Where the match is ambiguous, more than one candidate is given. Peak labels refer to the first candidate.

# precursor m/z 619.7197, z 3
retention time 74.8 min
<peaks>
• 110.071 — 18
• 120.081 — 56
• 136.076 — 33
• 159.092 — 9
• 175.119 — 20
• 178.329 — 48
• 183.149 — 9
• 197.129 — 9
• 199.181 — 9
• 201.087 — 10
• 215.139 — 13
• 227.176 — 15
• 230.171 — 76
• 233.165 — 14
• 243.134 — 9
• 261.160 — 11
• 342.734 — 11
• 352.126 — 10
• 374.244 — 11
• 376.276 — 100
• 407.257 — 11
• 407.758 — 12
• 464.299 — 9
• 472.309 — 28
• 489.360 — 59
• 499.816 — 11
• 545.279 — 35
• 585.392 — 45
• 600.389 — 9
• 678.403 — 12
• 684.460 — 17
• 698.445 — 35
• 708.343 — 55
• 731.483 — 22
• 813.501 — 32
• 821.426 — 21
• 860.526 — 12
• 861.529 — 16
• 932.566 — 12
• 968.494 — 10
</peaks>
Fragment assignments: y(1)+ 376.28, cleaved tag 230.17, y(2)+ 489.36, b(3)+ 585.39, b(5)+ 813.50, b(2)+ 472.31, y(4)+ 731.48, b(4)+ 684.46, y(5)+ 860.53, b(5)++ 13C 407.76, b(4)++ 342.73, b(5)++ 407.26, y(3)-H2O+ 600.39
Proposed peptide: K(tmt)NLVELAELELK(tmt) (confidence 90%) or (tmt)-KNLVELAELELK(tmt) (confidence 5%)
Chemical formula: C79[13C]8H151N17[15N]2O24
Error: -0.8 ppm
Matched intensity: 46%
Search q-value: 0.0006
Source protein: Sorting nexin-6 (SNX6, Q9UNH7)
Position in protein: 375-386
Organism: Homo sapiens
Measured neutral mass: 1856.137 Da
Residues whose order the peaks leave open: K1-N2, L6-A7, L9-E10

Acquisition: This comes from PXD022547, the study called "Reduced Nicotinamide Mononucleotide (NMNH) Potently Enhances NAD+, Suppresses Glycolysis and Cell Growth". The sample comes from Homo sapiens. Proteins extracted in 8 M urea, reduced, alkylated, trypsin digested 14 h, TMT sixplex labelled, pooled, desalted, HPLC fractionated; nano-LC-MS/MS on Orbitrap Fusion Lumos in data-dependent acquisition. Experimental condition: material: cultured cells. Peptides were produced with trypsin as the protease. Which instrument and fragmentation? Orbitrap Fusion Lumos and HCD.